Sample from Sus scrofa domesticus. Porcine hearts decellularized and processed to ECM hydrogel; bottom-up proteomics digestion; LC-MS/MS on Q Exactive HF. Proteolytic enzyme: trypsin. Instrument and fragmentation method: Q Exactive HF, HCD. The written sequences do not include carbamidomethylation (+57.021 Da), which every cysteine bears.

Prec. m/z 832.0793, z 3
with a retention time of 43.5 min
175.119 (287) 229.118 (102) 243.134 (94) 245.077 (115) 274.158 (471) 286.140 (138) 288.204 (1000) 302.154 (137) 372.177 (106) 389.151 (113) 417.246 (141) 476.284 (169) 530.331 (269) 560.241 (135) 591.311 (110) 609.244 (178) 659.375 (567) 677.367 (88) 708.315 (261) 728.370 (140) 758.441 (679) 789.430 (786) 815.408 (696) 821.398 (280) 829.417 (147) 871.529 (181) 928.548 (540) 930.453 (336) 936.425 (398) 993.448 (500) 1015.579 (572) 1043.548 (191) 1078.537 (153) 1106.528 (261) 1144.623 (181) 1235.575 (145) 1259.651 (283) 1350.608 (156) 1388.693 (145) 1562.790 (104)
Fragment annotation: 175.12 = y1, 229.12 = EV internal, 243.13 = LE internal, 245.08 = ED internal, 286.14 = IDG internal, 288.20 = y2, 372.18 = ELE internal, 389.15 = CEV internal, 417.25 = y3, 530.33 = y4, 609.24 = b4, 659.38 = y5, 708.32 = b5, 758.44 = y6, 821.40 = b6, 871.53 = y7, 928.55 = y8, 936.43 = b7, 993.45 = b8, 1015.58 = y9, 1078.54 = a9, 1106.53 = b9, 1144.62 = y10, 1235.58 = b10, 1259.65 = y11, 1350.61 = b11, 1388.69 = y12
ID: YRCEVIDGLEDESGLVELELR - 0.99
PTMs: only the fixed ones; Calculated monoisotopic mass: 2493.2057 Da; Precursor error: +4.1 ppm; Bonds covered: 17 of 20; Source protein: Hyaluronan and proteoglycan link protein 3 (HAPLN3, A0A4X1U6R5); Neutral mass: 2493.216 Da; Residues the ladder does not order: Y1-E4